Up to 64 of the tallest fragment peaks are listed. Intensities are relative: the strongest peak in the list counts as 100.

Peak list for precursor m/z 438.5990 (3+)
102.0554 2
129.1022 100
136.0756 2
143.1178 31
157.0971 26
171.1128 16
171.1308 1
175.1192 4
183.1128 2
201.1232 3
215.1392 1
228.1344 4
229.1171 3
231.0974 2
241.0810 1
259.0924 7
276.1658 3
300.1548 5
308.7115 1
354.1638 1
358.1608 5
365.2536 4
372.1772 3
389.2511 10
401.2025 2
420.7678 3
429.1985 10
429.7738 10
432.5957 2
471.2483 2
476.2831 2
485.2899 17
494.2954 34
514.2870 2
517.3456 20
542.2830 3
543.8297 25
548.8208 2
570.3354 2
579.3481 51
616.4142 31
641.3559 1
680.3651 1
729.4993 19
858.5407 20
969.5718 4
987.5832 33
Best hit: GVAVEEIVKLTR (secure, 99%)
Elemental formula: C58H104N16O18 | Theoretical neutral mass: 1312.7715 Da | Precursor mass error: +2.8 ppm | Matched intensity: 97% | Bonds covered: 10 of 11 | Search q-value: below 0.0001 | Source protein: Carbamoyl phosphate synthase large chain (carB, B2UPH5) | Species: Akkermansia muciniphila | Measured neutral mass: 1312.775 Da | Order taken from the database: G1-V2
Assigned peaks:
175.1192: y1
276.1658: y2
389.2511: y3
517.3456: y4
616.4142: y5
308.7115: y5++
729.4993: y6
365.2536: y6++
858.5407: y7
429.7738: y7++
987.5832: y8
494.2954: y8++
543.8297: y9++
579.3481: y10++
157.0971: b2
228.1344: b3
570.3354: b11++
420.7678: y7-H2O++
969.5718: y8-H2O
485.2899: y8-H2O++
680.3651: b7-H2O
129.1022: a2
432.5957: prec-H2O+++
143.1178: int VA-CO
171.1128: int VA
201.1232: int VE-CO
215.1392: int LT
229.1171: int VE
231.0974: int EE-CO
241.0810: int EE-H2O
259.0924: int EE
300.1548: int AVE
354.1638: int EEI-H2O
358.1608: int VEE
372.1772: int EEI
429.1985: int AVEE
471.2483: int VEEI
102.0554: imm. E

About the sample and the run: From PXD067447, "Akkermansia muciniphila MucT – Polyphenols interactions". Sample source (organism): Akkermansia muciniphila ATCC BAA-835. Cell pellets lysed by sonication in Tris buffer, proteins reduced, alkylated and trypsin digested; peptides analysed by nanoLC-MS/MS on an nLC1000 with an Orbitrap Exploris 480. Sample conditions: strain: MucT (ATCC BAA-835); material: cells; medium: basal medium; treatment: vehicle control; time: 21 h. Protease used: trypsin. Setup: Orbitrap Exploris 480, HCD.